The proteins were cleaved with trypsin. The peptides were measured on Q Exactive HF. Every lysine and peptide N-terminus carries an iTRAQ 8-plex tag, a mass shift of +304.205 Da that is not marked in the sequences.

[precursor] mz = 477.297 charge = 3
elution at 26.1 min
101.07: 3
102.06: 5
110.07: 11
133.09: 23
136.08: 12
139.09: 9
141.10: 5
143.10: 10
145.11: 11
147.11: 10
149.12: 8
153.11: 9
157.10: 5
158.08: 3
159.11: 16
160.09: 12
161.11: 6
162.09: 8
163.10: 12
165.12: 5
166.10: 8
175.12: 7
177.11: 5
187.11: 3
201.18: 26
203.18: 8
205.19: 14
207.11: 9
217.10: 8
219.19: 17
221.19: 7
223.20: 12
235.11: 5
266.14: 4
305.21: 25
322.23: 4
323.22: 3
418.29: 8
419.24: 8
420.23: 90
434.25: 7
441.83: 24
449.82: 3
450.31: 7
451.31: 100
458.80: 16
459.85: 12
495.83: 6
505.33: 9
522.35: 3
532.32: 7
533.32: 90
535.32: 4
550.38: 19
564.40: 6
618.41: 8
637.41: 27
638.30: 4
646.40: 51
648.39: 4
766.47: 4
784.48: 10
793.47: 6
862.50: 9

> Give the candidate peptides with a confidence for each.
DIIFSVK [0.90]

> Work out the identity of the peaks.
451.31 -> y1; 550.38 -> y2; 637.41 -> y3; 784.48 -> y4; 420.23 -> b1; 533.32 -> b2; 646.40 -> b3; 793.47 -> b4; 766.47 -> y4-H2O; 862.50 -> b5-H2O; 505.33 -> a2; 618.41 -> a3; 187.11 -> int. SV; 305.21 -> tag ion